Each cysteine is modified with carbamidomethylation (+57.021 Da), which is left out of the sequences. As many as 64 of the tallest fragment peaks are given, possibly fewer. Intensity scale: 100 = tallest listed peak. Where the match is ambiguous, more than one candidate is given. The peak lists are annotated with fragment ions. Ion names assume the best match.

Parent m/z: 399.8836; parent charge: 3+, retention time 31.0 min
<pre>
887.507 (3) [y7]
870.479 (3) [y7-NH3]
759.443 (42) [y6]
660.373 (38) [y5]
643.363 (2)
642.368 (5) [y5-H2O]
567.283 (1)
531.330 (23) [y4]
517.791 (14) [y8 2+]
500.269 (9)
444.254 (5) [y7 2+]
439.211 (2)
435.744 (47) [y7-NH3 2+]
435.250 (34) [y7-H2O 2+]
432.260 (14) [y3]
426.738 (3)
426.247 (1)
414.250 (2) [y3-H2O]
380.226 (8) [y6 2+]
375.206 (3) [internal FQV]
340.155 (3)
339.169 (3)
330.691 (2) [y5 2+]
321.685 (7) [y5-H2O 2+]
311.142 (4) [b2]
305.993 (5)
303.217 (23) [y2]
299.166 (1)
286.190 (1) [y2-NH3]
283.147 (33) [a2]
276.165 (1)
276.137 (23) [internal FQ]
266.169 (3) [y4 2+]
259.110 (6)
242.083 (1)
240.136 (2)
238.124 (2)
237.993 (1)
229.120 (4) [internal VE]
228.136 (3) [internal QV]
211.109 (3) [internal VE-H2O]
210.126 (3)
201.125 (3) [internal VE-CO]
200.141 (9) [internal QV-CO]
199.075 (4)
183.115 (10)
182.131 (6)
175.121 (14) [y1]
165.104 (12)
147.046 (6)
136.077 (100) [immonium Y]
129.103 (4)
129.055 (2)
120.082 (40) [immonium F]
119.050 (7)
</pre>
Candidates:
1. YFQVEVEKR (confidence 99%)
PTMs: none
Elemental formula: C55H84N14O16
Monoisotopic mass: 1196.6190 Da
Precursor error: +8.3 ppm
Intensity explained: 84%
Bonds covered: 8 of 8
Protein match: Serine protease FAM111A (FAM111A, Q96PZ2)
Observed mass: 1196.629 Da

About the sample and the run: Source organism: Homo sapiens. Peptides were produced with trypsin as the protease. The technique used to fragment the peptides was HCD.